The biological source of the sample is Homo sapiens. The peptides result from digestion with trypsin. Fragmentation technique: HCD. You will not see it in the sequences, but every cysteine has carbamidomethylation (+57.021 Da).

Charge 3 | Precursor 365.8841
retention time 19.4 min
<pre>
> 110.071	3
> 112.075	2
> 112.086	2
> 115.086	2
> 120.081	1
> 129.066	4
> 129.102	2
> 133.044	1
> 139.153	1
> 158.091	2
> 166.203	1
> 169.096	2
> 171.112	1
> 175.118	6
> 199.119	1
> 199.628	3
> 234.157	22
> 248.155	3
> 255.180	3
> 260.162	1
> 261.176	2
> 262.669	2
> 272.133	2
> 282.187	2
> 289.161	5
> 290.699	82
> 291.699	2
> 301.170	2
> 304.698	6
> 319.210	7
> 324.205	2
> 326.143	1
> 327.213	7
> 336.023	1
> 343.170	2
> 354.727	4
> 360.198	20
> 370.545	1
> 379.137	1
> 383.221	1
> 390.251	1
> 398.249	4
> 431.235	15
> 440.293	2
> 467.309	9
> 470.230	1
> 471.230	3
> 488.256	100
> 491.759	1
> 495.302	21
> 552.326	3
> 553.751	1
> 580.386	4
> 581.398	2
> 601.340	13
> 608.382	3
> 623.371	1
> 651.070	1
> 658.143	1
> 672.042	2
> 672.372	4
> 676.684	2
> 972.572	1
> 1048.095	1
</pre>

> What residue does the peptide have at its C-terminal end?
It is arginine (R).

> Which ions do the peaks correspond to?
175.118 [y1] | 289.161 [y2] | 360.198 [y3] | 431.235 [y4] | 488.256 [y5] | 601.340 [y6] | 301.170 [y6²⁺] | 672.372 [y7] | 199.119 [b1] | 327.213 [b2] | 495.302 [b4] | 248.155 [b4²⁺] | 608.382 [b5] | 304.698 [b5²⁺] | 158.091 [y1-NH3] | 272.133 [y2-NH3] | 343.170 [y3-NH3] | 471.230 [y5-NH3] | 324.205 [b6-H2O²⁺] | 467.309 [a4] | 129.066 [int GA] | 169.096 [int PA] | 171.112 [int LG] | 112.086 [R-NH3 immonium]

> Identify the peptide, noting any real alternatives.
1) [+42.0106]-RKPALGAANR [very strong]

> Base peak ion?
Identity of m/z 488.256: y5 - the last 5 residues (GAANR), charge 1+.